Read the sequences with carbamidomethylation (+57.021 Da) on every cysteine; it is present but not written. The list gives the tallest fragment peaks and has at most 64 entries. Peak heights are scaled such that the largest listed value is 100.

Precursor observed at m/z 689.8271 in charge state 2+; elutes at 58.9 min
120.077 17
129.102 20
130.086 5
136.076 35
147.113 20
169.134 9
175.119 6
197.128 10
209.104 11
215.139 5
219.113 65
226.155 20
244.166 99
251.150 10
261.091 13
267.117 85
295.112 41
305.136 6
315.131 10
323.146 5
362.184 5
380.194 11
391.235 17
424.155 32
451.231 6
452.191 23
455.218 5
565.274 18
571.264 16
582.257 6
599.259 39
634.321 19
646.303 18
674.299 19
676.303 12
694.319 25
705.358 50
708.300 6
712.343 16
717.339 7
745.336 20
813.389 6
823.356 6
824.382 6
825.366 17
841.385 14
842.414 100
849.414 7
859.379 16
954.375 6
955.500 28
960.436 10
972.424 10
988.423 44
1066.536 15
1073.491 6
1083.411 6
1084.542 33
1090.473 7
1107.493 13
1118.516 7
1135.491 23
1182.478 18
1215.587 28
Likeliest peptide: YMELHANEFPK
Posterior probability: 0.99
Formula: C63H91N15O18S | Theoretical neutral mass: 1377.6387 Da | Explained intensity: 70% | Cleavages seen: 10 of 10 | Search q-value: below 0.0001 | Measured neutral mass: 1377.640 Da | Order not fixed by the main ion series: none
Explained peaks: 129.102 [y1-H2O] | 130.086 [y1-NH3] | 136.076 [Y immonium] | 147.113 [y1] | 209.104 [int(HA)] | 226.155 [y2-H2O] | 244.166 [y2] | 251.150 [int(LH)] | 261.091 [int(ME)] | 267.117 [a2] | 295.112 [b2] | 315.131 [int(ANE)] | 323.146 [int(HAN)] | 362.184 [int(ELH-H2O)] | 380.194 [int(ELH)] | 391.235 [y3] | 424.155 [b3] | 451.231 [int(ELHA)] | 452.191 [int(HANE)] | 634.321 [y5] | 646.303 [a5] | 674.299 [b5] | 705.358 [y6] | 717.339 [a6] | 745.336 [b6] | 842.414 [y7] | 859.379 [b7] | 955.500 [y8] | 988.423 [b8] | 1066.536 [y9-H2O] | 1084.542 [y9] | 1107.493 [a9] | 1135.491 [b9] | 1215.587 [y10]

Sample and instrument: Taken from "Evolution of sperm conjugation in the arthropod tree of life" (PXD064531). Proteolytic enzyme: trypsin. Source instrument: Orbitrap Fusion Lumos.